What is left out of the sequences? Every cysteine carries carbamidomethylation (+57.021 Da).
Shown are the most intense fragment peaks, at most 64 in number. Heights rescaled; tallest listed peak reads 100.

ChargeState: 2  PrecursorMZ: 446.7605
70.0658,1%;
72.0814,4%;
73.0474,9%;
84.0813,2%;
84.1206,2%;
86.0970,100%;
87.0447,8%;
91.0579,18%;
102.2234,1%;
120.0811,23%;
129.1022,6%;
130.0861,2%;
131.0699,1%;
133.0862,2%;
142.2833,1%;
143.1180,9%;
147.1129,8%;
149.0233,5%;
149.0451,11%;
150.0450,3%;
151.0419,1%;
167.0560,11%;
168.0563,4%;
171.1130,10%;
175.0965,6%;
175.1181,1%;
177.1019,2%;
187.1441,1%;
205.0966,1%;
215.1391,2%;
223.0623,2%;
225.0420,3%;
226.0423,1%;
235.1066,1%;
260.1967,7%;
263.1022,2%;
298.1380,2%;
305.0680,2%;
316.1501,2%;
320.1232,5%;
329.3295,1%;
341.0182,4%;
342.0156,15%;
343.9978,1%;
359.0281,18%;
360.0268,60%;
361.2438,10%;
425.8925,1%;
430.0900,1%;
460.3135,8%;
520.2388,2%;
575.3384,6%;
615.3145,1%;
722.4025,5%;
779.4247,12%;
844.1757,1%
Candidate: LGFDVTLK 99%
Mods: none | Precursor mass error: -0.1 ppm | Intensity explained: 54% | Bond coverage: 7 of 7 | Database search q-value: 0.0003 | Organism: Verticillium dahliae | Order not shown by the fragments: none
What each peak is:
86.0970 → L/I immonium
120.0811 → F immonium
779.4247 → y7
361.2438 → y3
171.1130 → b2
143.1180 → a2
460.3135 → y4
147.1129 → y1
260.1967 → y2
129.1022 → y1-18
575.3384 → y5
320.1232 → int GFD
722.4025 → y6
72.0814 → V immonium
84.0813 → K-17 immonium
263.1022 → int FD
177.1019 → int GF-28
316.1501 → int DVT
130.0861 → y1-17
215.1391 → int TL
298.1380 → int DVT-18
205.0966 → int GF
615.3145 → b6-18
235.1066 → int FD-28
187.1441 → int TL-28

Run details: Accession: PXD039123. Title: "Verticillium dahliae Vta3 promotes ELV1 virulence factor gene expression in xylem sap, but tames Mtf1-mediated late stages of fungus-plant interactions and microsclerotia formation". The sample was taken from Verticillium dahliae JR2. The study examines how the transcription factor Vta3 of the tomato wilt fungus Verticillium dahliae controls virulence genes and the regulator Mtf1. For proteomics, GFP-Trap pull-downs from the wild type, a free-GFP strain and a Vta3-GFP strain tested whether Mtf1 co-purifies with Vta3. The sample: strain: JR2; material: mycelium; medium: potato dextrose medium; time: 5 days growth; extract: GFP-Trap pull-down eluate. The protein sample was treated with trypsin for digestion. The mass spectrometer used for acquisition was Q Exactive HF. Peaks come from MaxQuant's processed lists, in which most multiply charged fragments are given as 1+.